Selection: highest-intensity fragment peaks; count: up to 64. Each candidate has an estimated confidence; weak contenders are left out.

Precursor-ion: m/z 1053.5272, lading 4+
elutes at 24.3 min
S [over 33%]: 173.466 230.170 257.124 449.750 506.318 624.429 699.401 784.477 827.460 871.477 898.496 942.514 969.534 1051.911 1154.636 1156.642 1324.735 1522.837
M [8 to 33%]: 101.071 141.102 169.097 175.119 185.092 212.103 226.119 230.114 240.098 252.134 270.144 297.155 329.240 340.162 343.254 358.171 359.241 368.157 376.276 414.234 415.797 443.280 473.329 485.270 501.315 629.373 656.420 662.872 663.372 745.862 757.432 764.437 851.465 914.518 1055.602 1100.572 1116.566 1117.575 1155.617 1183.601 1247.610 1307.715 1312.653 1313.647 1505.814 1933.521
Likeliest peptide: [TMT6plex]-VNQQQAAMM[Oxidation]NQQQQTQQQTTQPTPATLANQQAAALR
Chance of being right: 0.60
Next best: [TMT6plex]-VNQQQAAM[Oxidation]MNQQQQTQQQTTQPTPATLANQQAAALR, 0.35
The doubt is over which residue is modified.
From protein: Mediator complex subunit 15 KIX domain-containing protein (CTHT_0070460, G0SHL5)
Neutral mass: 4210.080 Da
Peak assignments (top candidate): 101.071 [imm(Q)], 141.102 [int(PA-CO)], 169.097 [int(PA)], 175.119 [y1], 212.103 [int(QT-H2O)], 226.119 [int(QP)], 230.114 [int(QT)], 230.170 [intact tag], 252.134 [int(TPA-H2O)], 257.124 [int(QQ)], 270.144 [int(TPA)], 329.240 [b1], 340.162 [int(QQT-H2O)], 358.171 [int(QQT)], 359.241 [y3], 443.280 [b2], 501.315 [y5], 629.373 [y6], 662.872 [y13(2+)], 663.372 [y13(2+) iso1], 699.401 [b4], 757.432 [y7], 827.460 [b5], 871.477 [y8], 898.496 [b6], 942.514 [y9], 969.534 [b7], 1055.602 [y10], 1100.572 [b8], 1156.642 [y11], 1247.610 [b9], 1307.715 [y13-NH3], 1324.735 [y13], 1505.814 [y15-NH3], 1522.837 [y15]

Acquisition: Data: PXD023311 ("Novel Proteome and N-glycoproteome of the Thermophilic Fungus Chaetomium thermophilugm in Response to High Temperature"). Organism: Thermochaetoides thermophila. Experimental condition: strain: CGMCC 3.17990; material: mycelium; medium: CCM medium; time: 3 days growth; temperature: 30, 50 and 55 °C mixed in one TMT set; fraction: 4. Digestion enzyme: trypsin. Fragmentation by HCD; spectra measured on Q Exactive Plus.